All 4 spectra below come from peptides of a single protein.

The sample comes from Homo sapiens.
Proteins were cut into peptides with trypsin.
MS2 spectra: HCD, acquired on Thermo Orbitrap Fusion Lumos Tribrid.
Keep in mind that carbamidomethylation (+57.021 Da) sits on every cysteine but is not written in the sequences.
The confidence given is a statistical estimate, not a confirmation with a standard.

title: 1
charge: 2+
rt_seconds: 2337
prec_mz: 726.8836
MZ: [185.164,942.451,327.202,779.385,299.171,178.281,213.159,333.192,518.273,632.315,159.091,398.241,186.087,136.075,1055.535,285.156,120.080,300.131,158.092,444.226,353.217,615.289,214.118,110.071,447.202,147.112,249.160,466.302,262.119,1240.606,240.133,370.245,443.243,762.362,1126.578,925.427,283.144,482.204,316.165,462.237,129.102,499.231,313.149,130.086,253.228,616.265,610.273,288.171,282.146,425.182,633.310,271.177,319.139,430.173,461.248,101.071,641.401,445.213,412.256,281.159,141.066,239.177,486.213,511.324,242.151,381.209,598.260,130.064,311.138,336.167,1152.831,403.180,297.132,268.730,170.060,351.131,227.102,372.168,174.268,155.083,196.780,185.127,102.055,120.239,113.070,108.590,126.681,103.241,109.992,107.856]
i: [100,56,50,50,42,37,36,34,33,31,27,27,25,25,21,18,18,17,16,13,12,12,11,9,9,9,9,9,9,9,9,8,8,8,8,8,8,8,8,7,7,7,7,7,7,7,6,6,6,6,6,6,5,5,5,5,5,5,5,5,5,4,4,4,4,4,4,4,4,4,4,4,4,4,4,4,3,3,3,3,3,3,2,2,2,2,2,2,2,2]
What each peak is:
- y1, 147.112
- y2, 333.192
- y3, 461.248
- y4, 518.273
- y5, 632.315
- y6, 779.385
- y7, 942.451
- y8, 1055.535
- y9, 1126.578
- y10, 1240.606
- b2, 213.159
- b3, 327.202
- b4, 398.241
- b5, 511.324
- y1-H2O, 129.102
- y1-NH3, 130.086
- y2-NH3, 316.165
- y3-H2O, 443.243
- y3-NH3, 444.226
- y5-NH3, 615.289
- y6-NH3, 762.362
- y7-NH3, 925.427
- b4-NH3, 381.209
- a2, 185.164
- a4, 370.245
- internal NA-CO, 158.092
- internal AL, 185.127
- internal NA, 186.087
- internal VN, 214.118
- internal FN, 262.119
- internal YF-CO, 283.144
- internal VNA, 285.156
- internal NAL, 299.171
- internal NGQ, 300.131
- internal YF, 311.138
- internal FNG, 319.139
- internal GQW, 372.168
- internal YFN, 425.182
- internal FNGQ, 447.202
- internal NALY, 462.237
- internal YFNG, 482.204
- internal NGQW, 486.213
- immonium Q, 101.071
- immonium F, 120.080
- immonium Y, 136.075
- immonium W, 159.091
Top candidate: LVNALYFNGQWK
Assignment confidence: 99%
Runners-up: nothing close

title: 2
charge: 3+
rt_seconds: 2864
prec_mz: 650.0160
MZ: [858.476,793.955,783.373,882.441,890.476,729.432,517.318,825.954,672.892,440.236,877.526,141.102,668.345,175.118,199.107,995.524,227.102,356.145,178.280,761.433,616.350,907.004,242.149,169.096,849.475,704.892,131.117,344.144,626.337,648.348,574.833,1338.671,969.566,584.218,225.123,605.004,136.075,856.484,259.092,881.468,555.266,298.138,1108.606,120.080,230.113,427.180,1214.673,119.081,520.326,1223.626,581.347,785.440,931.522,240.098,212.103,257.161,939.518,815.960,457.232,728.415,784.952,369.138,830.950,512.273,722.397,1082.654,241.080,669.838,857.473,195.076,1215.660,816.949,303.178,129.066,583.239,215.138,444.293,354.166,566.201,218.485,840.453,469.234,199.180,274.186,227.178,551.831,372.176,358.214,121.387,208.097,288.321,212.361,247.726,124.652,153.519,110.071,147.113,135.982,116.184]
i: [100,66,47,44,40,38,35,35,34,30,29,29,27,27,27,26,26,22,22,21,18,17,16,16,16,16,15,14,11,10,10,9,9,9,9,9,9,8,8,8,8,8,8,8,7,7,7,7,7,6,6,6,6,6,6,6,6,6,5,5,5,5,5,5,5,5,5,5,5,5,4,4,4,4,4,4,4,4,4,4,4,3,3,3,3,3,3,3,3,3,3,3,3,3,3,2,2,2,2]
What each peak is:
- y1, 175.118
- y2, 274.186
- y4, 520.326
- y7, 877.526
- y8++, 517.318
- y9++, 574.833
- y10++, 648.348
- y11++, 704.892
- y12++, 761.433
- y13++, 825.954
- y14++, 890.476
- y15+++, 626.337
- b2, 169.096
- b3, 298.138
- b4, 427.180
- y2-NH3, 257.161
- y10-CH4SO++, 616.350
- y11-CH4SO++, 672.892
- y12-CH4SO++, 729.432
- y13-CH4SO++, 793.955
- y13-H2O++, 816.949
- y14-CH4SO++, 858.476
- y14-H2O++, 881.468
- a2, 141.102
- internal EEI-H2O, 354.166
- internal PEE, 356.145
- internal PFL, 358.214
- internal EEI, 372.176
- immonium F, 120.080
Top candidate: APEEIIM[+15.9949]DRPFLFVVR
Assignment confidence: 99%
Runners-up: nothing close

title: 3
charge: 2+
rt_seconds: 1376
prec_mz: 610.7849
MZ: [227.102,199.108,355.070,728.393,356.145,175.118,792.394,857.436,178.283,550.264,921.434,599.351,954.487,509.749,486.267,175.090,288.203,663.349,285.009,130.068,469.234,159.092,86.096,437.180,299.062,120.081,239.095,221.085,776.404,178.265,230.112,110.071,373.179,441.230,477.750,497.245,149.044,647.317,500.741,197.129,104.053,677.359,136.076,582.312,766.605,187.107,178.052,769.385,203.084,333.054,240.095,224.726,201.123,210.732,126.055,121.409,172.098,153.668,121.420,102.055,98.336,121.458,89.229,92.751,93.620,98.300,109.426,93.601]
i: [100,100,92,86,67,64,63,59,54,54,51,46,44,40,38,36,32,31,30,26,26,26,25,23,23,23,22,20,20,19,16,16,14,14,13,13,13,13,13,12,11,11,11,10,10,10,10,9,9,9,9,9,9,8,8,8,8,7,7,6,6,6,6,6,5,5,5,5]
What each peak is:
- y1, 175.118
- y3, 437.180
- y4, 550.264
- y5, 663.349
- y6, 792.394
- y7, 921.434
- y8++, 509.749
- b2, 203.084
- y3-CH4SO, 373.179
- y4-CH4SO, 486.267
- y5-CH4SO, 599.351
- y6-CH4SO, 728.393
- y7-CH4SO, 857.436
- y8-CH4SO, 954.487
- y8-CH4SO++, 477.750
- y8-H2O++, 500.741
- a2, 175.090
- internal PEE, 356.145
- internal PEEII, 582.312
- immonium L/I, 86.096
- immonium E, 102.055
- immonium M, 104.053
Top candidate: MAPEEIIM[+15.9949]DR
Assignment confidence: 99%
Runners-up: nothing close

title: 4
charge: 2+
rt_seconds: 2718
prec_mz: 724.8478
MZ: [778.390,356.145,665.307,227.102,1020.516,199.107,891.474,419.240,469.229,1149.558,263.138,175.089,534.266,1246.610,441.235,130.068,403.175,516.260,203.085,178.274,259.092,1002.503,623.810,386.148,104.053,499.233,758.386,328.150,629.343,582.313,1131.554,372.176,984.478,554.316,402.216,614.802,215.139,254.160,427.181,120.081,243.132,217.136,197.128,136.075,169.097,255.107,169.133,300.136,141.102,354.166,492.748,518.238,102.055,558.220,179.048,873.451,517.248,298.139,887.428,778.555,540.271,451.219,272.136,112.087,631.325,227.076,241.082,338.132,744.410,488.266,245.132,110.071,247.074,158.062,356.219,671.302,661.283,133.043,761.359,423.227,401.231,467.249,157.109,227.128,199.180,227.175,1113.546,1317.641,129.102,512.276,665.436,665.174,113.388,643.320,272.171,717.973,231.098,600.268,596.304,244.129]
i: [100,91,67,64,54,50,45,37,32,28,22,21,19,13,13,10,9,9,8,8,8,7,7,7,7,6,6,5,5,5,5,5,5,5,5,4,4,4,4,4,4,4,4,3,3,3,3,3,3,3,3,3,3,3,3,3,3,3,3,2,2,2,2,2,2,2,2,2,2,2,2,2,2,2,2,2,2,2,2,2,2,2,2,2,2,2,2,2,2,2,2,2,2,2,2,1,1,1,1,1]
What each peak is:
- y2, 263.138
- y3, 419.240
- y4, 534.266
- y5, 665.307
- y6, 778.390
- y7, 891.474
- y8, 1020.516
- y9, 1149.558
- y10, 1246.610
- y10++, 623.810
- y11, 1317.641
- b2, 203.085
- b3, 300.136
- b5, 558.220
- b6, 671.302
- y3-H2O, 401.231
- y3-NH3, 402.216
- y4-H2O, 516.260
- y6-NH3, 761.359
- y8-H2O, 1002.503
- y9-H2O, 1131.554
- y10-H2O++, 614.802
- a2, 175.089
- internal AP-CO, 141.102
- internal AP, 169.097
- internal PE-CO, 199.107
- internal II-CO, 199.180
- internal EI-CO, 215.139
- internal IM-CO, 217.136
- internal PE, 227.102
- internal II, 227.175
- internal EE-CO, 231.098
- internal EE-H2O, 241.082
- internal EI, 243.132
- internal IM, 245.132
- internal MD, 247.074
- internal RP, 254.160
- internal EE, 259.092
- internal DR, 272.136
- internal APE, 298.139
- internal PEE-H2O, 338.132
- internal EEI-H2O, 354.166
- internal PEE, 356.145
- internal EII, 356.219
- internal EEI, 372.176
- internal MDR, 403.175
- internal APEE, 427.181
- internal PEEI, 469.229
- internal PEEII, 582.313
- immonium E, 102.055
- immonium M, 104.053
- immonium R-NH3, 112.087
- immonium F, 120.081
Top candidate: MAPEEIIMDRPF
Assignment confidence: 99%
Runners-up: nothing close

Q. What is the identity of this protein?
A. Plasminogen activator inhibitor 1 (SERPINE1, P05121).

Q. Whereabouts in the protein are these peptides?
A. LVNALYFNGQWK (188-199), MAPEEIIMDR (370-379), MAPEEIIMDRPF (370-381), APEEIIMDRPFLFVVR (371-386).

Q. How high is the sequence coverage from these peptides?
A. The sequence coverage is 29 of 402 residues, equal to 7%.